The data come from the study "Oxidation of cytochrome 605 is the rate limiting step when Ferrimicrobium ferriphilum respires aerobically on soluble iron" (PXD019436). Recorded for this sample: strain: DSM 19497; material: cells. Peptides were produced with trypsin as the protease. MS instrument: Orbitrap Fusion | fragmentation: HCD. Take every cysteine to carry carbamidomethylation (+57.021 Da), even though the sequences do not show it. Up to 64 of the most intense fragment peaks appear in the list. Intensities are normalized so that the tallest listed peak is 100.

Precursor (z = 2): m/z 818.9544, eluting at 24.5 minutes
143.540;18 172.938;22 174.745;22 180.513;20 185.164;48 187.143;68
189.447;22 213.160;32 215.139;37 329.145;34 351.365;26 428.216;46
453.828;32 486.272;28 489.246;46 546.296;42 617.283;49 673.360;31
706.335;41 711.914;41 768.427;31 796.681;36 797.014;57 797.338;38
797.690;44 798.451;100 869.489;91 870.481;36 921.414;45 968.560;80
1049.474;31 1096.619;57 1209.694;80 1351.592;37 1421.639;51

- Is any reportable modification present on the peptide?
  No reportable modification.

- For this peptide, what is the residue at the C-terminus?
  Lysine, written K.

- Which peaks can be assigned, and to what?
  185.164 -> internal VI-CO, 213.160 -> internal VI, 329.145 -> b4, 428.216 -> b5, 486.272 -> y5, 673.360 -> b15-NH3²⁺, 711.914 -> y15²⁺, 768.427 -> b8, 798.451 -> y8, 869.489 -> y9, 968.560 -> y10, 1096.619 -> y11, 1209.694 -> y12

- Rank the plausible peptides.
  DVGGVIQVAPSKGPGQK
Assignment confidence: 0.99
Alternatives: n/a

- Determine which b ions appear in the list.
  b4, b5 and b8.

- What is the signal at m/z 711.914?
  That peak, m/z 711.914, is y15²⁺: the last 15 residues (GGVIQVAPSKGPGQK), charge 2+.